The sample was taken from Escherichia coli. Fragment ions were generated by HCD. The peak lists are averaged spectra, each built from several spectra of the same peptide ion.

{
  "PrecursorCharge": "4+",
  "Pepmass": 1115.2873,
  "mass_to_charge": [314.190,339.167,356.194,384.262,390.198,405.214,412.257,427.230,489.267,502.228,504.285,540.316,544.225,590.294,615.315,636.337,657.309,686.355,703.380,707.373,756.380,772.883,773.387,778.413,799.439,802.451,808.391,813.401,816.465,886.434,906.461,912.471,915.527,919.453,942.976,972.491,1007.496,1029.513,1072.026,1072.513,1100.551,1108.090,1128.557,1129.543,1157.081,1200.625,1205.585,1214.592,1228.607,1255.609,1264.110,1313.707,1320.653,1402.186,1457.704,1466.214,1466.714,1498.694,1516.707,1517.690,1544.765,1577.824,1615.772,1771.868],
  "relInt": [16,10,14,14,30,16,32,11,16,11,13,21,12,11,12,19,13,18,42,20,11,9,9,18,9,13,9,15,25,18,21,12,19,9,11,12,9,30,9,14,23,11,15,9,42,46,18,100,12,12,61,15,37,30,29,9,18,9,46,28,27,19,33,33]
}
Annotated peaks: y6++ 405.214, y7 +P 906.461, y10 +ANN 1205.585, y13 +PEI 1544.765, y13++ 772.883, b26++ 1457.704, y13++ M+1 773.387
Proposed peptide: VGQIDGEAWHQFSQQYN[Deamidated]AQTQALLAQPEIANNPELYQEK
Confidence: weak
Alternative assignments: none in contention